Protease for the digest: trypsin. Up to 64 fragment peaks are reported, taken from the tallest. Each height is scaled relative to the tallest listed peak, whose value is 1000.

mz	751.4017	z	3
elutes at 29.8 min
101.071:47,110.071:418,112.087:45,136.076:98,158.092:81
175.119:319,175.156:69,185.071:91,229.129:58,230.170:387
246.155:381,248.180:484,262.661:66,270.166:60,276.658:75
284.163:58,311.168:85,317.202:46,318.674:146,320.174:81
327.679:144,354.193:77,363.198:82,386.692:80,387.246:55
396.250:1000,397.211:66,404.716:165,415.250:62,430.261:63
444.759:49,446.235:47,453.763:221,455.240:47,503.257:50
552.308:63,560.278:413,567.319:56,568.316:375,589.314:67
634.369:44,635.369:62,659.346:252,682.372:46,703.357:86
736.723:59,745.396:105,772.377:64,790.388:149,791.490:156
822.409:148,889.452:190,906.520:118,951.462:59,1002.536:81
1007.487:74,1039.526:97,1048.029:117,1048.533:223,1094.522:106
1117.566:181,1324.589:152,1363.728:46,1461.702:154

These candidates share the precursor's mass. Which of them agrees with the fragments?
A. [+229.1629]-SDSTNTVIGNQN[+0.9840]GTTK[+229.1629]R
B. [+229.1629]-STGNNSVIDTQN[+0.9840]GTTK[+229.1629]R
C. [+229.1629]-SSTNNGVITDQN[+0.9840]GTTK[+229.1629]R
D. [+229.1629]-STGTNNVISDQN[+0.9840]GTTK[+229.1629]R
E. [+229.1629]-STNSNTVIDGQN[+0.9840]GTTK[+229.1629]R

B, [+229.1629]-STGNNSVIDTQN[+0.9840]GTTK[+229.1629]R.

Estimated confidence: high
Fragment assignments:
y1 175.119
y5 791.490
y5^2 396.250
y6 906.520
y6^2 453.763
y8^2 568.316
y10 1363.728
y10^2 682.372
b1 317.202
b4 589.314
b5 703.357
b6 790.388
b7 889.452
b8 1002.536
b9 1117.566
b12 1461.702
y1-NH3 158.092
y5-H2O^2 387.246
y6-H2O^2 444.759
b6-H2O 772.377
parent-H2O^3 745.396
Imm-Q 101.071
Imm-R-NH3 112.087
cleaved tag 230.170